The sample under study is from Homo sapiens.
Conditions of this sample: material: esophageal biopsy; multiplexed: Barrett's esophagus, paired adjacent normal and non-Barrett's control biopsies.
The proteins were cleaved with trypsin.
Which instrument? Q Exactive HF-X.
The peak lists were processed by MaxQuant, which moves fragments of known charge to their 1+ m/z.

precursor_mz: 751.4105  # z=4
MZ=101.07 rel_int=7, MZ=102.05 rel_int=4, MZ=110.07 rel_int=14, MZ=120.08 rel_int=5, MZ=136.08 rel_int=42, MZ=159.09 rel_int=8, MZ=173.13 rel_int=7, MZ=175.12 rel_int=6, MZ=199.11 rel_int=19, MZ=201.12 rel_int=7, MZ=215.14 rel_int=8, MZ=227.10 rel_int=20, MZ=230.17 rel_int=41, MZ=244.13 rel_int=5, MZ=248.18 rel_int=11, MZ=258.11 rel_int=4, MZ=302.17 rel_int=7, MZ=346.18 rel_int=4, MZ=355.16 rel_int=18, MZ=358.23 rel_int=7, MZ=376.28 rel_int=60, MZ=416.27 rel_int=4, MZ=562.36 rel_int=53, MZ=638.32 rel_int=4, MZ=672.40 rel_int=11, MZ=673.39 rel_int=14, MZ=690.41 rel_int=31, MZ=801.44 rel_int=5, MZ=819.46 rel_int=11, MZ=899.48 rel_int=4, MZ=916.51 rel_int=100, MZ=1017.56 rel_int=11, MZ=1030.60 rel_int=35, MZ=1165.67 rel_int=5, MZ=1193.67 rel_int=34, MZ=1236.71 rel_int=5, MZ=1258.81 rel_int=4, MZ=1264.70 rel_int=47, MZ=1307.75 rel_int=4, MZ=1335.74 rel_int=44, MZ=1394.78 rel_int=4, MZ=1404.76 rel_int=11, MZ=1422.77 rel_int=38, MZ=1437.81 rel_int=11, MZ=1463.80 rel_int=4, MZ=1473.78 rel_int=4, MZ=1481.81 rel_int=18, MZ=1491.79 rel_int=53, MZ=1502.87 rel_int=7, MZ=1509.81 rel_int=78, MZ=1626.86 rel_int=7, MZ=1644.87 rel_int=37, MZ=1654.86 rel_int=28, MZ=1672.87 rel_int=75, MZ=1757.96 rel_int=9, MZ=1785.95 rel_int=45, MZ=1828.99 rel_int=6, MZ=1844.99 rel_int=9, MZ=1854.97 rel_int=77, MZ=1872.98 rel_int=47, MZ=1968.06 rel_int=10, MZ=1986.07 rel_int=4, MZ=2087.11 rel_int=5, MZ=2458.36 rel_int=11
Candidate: (tmt)-QSNNK(tmt)YAASSYLSLTPEQWK(tmt) (99%)
Mods: a TMT 6/10/11-plex tag on the N-terminus, a TMT 6/10/11-plex tag on K5 and a TMT 6/10/11-plex tag on K20 | Theoretical neutral mass: 3001.6118 Da | Cleavages seen: 16 of 19 | Residues whose order the peaks leave open: S2-K5
Peak labels: 376.28 -> y1 | 562.36 -> y2 | 690.41 -> y3 | 819.46 -> y4 | 916.51 -> y5 | 1017.56 -> y6 | 358.23 -> b1 | 1030.60 -> b5 | 1193.67 -> b6 | 1264.70 -> b7 | 1335.74 -> b8 | 1422.77 -> b9 | 1509.81 -> b10 | 1672.87 -> b11 | 1785.95 -> b12 | 1872.98 -> b13 | 1986.07 -> b14 | 2087.11 -> b15 | 672.40 -> y3-H2O | 673.39 -> y3-NH3 | 801.44 -> y4-H2O | 899.48 -> y5-NH3 | 1404.76 -> b9-H2O | 1491.79 -> b10-H2O | 1654.86 -> b11-H2O | 1854.97 -> b13-H2O | 1968.06 -> b14-H2O | 1165.67 -> a6 | 1236.71 -> a7 | 1307.75 -> a8 | 1394.78 -> a9 | 1481.81 -> a10 | 1644.87 -> a11 | 1757.96 -> a12 | 1844.99 -> a13 | 173.13 -> internal LS-CO | 199.11 -> internal TP | 201.12 -> internal LS | 215.14 -> internal LT | 227.10 -> internal PE | 258.11 -> internal EQ | 302.17 -> internal SLT | 355.16 -> internal PEQ | 101.07 -> imm. Q | 102.05 -> imm. E | 136.08 -> imm. Y | 159.09 -> imm. W | 230.17 -> whole tag